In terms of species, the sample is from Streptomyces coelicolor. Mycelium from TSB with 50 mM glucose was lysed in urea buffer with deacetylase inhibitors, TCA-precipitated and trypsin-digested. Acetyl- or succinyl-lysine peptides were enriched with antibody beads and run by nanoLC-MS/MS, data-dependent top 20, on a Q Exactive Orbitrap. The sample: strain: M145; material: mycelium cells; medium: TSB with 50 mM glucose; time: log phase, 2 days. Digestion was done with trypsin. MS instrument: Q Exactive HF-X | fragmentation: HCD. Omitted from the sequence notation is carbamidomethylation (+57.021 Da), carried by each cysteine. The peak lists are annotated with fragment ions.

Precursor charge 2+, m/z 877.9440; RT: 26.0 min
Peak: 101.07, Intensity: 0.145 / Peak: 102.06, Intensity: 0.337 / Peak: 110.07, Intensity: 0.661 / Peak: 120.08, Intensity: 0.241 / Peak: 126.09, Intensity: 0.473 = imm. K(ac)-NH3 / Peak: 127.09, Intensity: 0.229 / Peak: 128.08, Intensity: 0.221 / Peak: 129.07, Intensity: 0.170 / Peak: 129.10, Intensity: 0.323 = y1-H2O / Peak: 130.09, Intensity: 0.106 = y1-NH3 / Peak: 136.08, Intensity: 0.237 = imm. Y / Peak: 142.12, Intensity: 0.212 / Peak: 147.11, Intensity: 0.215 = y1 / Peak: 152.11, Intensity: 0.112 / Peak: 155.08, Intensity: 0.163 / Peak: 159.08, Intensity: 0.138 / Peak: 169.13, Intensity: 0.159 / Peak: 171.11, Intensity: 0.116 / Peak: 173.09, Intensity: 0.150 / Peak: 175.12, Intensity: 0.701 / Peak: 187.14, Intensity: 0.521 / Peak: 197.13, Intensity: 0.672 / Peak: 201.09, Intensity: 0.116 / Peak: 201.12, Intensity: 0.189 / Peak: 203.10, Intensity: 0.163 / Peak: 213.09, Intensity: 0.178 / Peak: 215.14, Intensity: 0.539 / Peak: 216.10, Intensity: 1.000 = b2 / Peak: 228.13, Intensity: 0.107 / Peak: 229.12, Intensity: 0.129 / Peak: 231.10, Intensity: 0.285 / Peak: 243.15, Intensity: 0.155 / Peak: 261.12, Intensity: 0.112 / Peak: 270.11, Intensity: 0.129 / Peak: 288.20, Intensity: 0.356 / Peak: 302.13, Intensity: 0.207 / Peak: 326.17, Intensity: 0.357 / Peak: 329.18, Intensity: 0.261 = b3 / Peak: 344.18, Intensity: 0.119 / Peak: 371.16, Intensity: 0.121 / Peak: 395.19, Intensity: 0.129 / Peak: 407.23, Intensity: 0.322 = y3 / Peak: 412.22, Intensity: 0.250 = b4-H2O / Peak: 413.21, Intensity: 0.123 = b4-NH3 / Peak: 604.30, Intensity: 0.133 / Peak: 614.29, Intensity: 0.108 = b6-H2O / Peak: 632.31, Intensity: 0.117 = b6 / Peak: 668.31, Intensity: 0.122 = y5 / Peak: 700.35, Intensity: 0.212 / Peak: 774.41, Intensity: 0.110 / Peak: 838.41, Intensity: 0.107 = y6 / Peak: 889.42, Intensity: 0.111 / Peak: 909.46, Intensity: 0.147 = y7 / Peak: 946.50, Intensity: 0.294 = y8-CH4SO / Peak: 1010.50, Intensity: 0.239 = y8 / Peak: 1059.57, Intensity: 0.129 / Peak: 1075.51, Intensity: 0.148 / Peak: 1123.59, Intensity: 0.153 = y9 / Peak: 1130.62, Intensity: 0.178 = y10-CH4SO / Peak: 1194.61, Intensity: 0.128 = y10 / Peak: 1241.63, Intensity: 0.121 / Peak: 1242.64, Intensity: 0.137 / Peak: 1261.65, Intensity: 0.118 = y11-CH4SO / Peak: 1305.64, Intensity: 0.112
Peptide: TNLTMALTAK(ac)NM(ox)PYK
Estimated confidence: almost certain
Modifications: acetylation on K10 and oxidation on M12
Calculated mass: 1753.8743 Da
Precursor mass error: -0.5 ppm
Intensity explained: 34%
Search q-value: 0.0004
Taxon: Streptomyces coelicolor